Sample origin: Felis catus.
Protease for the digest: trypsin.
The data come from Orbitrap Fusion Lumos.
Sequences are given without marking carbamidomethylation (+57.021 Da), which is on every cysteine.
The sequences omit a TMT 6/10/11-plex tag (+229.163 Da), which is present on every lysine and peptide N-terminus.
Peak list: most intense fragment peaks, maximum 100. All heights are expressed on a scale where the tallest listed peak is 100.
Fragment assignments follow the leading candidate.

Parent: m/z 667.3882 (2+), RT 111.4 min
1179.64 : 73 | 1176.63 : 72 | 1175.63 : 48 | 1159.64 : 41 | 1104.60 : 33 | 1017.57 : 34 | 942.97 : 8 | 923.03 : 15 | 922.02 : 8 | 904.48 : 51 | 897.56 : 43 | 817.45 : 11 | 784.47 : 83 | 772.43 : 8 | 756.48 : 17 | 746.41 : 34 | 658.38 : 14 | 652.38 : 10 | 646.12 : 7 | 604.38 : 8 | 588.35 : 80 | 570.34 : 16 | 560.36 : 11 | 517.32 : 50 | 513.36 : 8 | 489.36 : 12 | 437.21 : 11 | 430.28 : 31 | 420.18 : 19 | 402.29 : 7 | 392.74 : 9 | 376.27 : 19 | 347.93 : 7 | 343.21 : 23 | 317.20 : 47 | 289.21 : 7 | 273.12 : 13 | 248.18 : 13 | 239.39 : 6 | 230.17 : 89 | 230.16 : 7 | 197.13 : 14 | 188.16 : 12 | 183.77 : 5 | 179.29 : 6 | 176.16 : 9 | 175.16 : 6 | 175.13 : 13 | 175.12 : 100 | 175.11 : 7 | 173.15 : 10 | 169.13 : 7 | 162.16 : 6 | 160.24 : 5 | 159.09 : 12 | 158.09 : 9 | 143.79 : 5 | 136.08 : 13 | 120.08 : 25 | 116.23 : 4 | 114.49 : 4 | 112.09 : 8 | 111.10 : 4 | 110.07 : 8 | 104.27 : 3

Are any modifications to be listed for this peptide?
No modifications to list.

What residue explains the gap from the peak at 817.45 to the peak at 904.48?
Measured gap 87.03 versus residue mass 87.03: a match to serine (S).

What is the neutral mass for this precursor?
(m/z − 1.00728) × 2 = 1332.762 Da.

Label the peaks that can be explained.
imm R-NH3: 112.09
imm F: 120.08
y1-NH3: 158.09
int. PV-CO: 169.13
y1: 175.12
int. PV: 197.13
intact tag: 230.17
y2-NH3: 273.12
a1: 289.21
b1: 317.20
a2: 402.29
y3-NH3: 420.18
b2: 430.28
y3: 437.21
b3: 517.32
a4: 560.36
b4-H2O: 570.34
b4: 588.35
p-H2O++: 658.38
y6: 746.41
a6: 756.48
b6: 784.47
y7: 817.45
b7: 897.56
y8: 904.48
y9: 1017.57
b9: 1159.64

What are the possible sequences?
SISAPVIFDR
Reliability: confident, 99%